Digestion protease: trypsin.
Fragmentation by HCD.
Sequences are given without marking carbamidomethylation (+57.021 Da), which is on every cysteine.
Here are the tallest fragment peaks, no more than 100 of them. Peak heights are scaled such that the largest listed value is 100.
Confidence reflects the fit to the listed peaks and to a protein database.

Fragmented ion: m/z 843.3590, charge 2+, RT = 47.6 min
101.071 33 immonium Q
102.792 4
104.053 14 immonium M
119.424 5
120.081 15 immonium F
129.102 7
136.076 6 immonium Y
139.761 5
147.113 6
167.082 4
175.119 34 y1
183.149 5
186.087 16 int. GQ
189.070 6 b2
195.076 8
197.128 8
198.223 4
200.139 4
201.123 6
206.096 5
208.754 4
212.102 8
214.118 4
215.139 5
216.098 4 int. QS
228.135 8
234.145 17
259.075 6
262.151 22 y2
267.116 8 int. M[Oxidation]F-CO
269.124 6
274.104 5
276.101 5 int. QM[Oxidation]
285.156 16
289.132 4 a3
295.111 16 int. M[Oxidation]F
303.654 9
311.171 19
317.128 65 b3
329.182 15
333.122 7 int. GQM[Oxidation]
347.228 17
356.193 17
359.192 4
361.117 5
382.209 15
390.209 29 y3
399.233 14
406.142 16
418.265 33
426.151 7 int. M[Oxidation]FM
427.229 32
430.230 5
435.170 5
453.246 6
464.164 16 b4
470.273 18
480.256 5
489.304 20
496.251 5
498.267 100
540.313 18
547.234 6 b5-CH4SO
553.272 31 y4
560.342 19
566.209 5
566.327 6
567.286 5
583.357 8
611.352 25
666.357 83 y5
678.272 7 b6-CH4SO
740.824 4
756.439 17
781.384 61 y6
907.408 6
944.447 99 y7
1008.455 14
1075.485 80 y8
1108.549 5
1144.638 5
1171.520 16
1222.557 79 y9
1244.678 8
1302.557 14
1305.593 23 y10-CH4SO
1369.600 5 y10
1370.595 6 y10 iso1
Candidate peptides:
1. MGQM[Oxidation]FMYDLYQSR: 0.99
Modifications: oxidation on M4 | Intensity explained: 53% | Bond coverage: 11 of 12 | Neutral mass: 1684.703 Da | Stretches of unproven order: M1-G2